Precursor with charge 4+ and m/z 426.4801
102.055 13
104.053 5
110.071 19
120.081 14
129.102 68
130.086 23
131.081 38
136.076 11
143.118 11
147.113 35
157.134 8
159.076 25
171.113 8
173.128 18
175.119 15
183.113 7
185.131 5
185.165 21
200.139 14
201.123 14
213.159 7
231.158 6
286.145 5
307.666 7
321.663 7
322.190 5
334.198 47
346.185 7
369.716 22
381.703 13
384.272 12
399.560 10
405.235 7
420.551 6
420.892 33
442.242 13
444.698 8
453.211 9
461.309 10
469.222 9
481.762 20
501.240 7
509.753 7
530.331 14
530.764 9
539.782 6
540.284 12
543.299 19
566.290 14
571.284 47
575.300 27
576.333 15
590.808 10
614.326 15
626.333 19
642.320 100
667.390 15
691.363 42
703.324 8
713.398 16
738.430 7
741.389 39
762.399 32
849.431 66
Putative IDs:
- VRGEEAVISADDSKVK: 0.99
Chemical formula: C71H123N21O27 | Precursor error: +0.9 ppm | Bonds covered: 10 of 15 | Species: Bacteroides intestinalis | Residues the ladder does not order: V1-E4, S13-V15
Ions assigned:
  102.055 imm E
  120.081 b(2)-NH3++
  129.102 y(1)-H2O
  130.086 y(1)-NH3
  131.081 SA-CO internal
  143.118 AV-CO internal
  147.113 y(1)
  159.076 SA internal
  171.113 AV internal
  173.128 IS-CO internal
  183.113 IS-H2O internal
  185.165 VI-CO internal
  201.123 IS internal
  213.159 VI internal
  231.158 y(4)++
  286.145 b(5)++
  321.663 b(6)++
  346.185 y(6)++
  381.703 y(7)++
  442.242 b(4)
  461.309 y(4)
  481.762 y(9)++
  571.284 b(5)
  576.333 y(5)
  614.326 a(6)
  642.320 b(6)
  691.363 y(6)
  713.398 a(7)
  741.389 b(7)
  762.399 y(7)
  849.431 y(8)
Apparently also in the isolation window: IAHELLR, charge 2, m/z 426.26; its peaks: y(1) 175.119, b(3) 322.190, y(4) 530.331, y(5) 667.390, y(6) 738.430

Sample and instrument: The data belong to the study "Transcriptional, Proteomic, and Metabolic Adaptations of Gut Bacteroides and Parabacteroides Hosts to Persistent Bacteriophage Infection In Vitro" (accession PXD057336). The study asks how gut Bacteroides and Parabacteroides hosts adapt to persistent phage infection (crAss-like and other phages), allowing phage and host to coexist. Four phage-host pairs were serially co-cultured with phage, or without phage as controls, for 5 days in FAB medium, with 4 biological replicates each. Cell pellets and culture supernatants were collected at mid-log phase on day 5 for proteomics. The proteins had been digested by trypsin. Spectra were recorded on Orbitrap Exploris 480 using HCD fragmentation.